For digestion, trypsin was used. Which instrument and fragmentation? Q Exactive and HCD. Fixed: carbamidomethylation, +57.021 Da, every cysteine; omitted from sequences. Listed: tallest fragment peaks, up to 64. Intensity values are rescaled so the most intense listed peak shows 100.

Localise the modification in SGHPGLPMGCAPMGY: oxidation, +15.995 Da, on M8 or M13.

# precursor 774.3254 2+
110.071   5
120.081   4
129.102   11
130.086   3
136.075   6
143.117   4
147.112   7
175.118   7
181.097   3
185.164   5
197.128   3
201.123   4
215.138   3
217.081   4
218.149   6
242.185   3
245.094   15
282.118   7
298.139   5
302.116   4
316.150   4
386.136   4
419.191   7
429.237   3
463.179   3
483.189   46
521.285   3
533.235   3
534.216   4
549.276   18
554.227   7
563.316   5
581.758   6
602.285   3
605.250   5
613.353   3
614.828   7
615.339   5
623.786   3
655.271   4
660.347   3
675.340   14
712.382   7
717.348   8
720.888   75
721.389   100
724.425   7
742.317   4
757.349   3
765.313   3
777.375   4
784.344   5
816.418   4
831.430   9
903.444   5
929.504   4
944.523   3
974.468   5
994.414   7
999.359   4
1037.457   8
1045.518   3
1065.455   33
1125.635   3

M13 carries the modification: SGHPGLPMGCAPM(ox)GY. What is seen for y4 at 483.189, b10 at 994.414 and b11 at 1065.455 fits M13 and does not fit M8.

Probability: 99%
Explained peaks:
- y3, 386.136
- y4, 483.189
- y5, 554.227
- y9, 999.359
- b3, 282.118
- b6, 549.276
- b8, 777.375
- b10, 994.414
- b11, 1065.455
- b11 2+, 533.235
- b12 2+, 581.758
- b13 2+, 655.271
- y4-CH4SO, 419.191
- a11, 1037.457
- precursor-H2O 2+, 765.313
- int PM(ox)G, 302.116
- Imm-H, 110.071
- Imm-Y, 136.075